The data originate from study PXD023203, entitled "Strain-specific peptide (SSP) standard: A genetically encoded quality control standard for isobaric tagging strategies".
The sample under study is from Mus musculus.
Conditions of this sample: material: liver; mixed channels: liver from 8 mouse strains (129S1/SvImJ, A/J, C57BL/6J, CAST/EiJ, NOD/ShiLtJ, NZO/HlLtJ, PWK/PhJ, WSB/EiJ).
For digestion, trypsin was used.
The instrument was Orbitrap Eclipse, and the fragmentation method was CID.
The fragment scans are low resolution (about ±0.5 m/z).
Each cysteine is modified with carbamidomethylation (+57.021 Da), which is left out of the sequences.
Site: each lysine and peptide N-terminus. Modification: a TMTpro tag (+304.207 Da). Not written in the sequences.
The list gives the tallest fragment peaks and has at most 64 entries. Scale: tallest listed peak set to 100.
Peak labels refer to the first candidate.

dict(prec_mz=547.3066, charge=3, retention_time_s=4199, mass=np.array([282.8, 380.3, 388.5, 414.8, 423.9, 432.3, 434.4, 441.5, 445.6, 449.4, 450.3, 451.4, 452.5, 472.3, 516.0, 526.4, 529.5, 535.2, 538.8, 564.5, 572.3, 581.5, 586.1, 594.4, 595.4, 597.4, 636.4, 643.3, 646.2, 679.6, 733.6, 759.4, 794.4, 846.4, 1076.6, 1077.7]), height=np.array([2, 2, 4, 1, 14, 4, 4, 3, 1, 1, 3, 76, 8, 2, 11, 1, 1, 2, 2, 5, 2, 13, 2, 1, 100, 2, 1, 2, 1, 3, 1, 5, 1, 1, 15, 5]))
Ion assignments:
y1 +K 451.4
y2 +I 564.5
y2++ 282.8
y3 +D 679.6
y5++ +SS[Formyl] 441.5
b4 759.4
b5++ +S 423.9
b7 +S[Formyl]D 1076.6
b7++ 538.8
b8++ +I 595.4
y5-H2O++ 432.3
y1 isotope 452.5
b7 isotope 1077.7
Top hit: EPDLSS[Formyl]DIK (high, 90%)
Modified residues: formylation on S6 | Precursor mass error: +1.1 ppm | Cleavages seen: 5 of 8 | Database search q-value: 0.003 | Precursor neutral mass: 1638.898 Da